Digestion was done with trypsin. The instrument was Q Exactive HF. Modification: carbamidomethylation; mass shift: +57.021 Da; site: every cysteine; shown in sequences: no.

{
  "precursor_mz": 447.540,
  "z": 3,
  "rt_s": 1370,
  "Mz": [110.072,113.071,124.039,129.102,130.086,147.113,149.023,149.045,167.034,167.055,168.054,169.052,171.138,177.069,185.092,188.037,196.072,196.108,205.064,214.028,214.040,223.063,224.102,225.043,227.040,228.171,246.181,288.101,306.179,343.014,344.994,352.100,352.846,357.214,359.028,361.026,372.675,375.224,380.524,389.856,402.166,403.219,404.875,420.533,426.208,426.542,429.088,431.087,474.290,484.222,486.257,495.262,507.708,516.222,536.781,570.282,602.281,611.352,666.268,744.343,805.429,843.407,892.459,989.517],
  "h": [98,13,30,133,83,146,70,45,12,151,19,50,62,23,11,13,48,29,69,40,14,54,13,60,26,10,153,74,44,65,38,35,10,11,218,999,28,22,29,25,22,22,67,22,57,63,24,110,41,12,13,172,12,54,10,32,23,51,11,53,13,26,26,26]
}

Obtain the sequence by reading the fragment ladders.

The uncharged mass of the precursor at m/z 447.540 (3+) is 1339.598 Da.

With water plus a proton (19.018) as the starting point, the y ladder from the C-terminus reads:
y1 147.113: +128.095 = K
y2 246.181: +99.068 = V
y3 375.224: +129.043 = E
y4 474.290: +99.066 = V
y5 611.352: +137.062 = H
y7 805.429: +194.077 = a gap (could be G + H, in either order)
y8 892.459: +87.030 = S
y9 989.517: +97.058 = P
MH+ - last y ion: 351.09 = a gap of unknown composition

b-ion ladder, read starting at the N-terminus, from a single proton (1.007):
b2 205.064: +204.057 = a gap (could be G + M(+15.99), in either order)
b3 352.100: +147.036 = M(+15.99)

These singly charged ions give only part of the sequence: [204.057]M[Oxidation]PS[194.077]HVEVK.

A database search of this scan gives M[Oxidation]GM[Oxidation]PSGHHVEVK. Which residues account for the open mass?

The gap of 204.057 is M[Oxidation]G, calculated 204.057.
The gap of 194.077 is GH, calculated 194.080.
Total: 1339.601 Da calculated, 1339.598 Da from the precursor.

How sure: confident, 99%
Fragment ions:
m/z 110.072: imm(H)
m/z 129.102: y1-H2O
m/z 130.086: y1-NH3
m/z 147.113: y1
m/z 177.069: a2
m/z 205.064: b2
m/z 228.171: y2-H2O
m/z 246.181: y2
m/z 288.101: b3-CH4SO
m/z 306.179: y5++
m/z 352.100: b3
m/z 357.214: y3-H2O
m/z 375.224: y3
m/z 403.219: y7++
m/z 426.208: prec-CH4SO+++
m/z 426.542: prec-CH4SO+++ isotope
m/z 474.290: y4
m/z 486.257: y9-H2O++
m/z 495.262: y9++
m/z 611.352: y5
m/z 666.268: b7-CH4SO
m/z 805.429: y7
m/z 892.459: y8
m/z 989.517: y9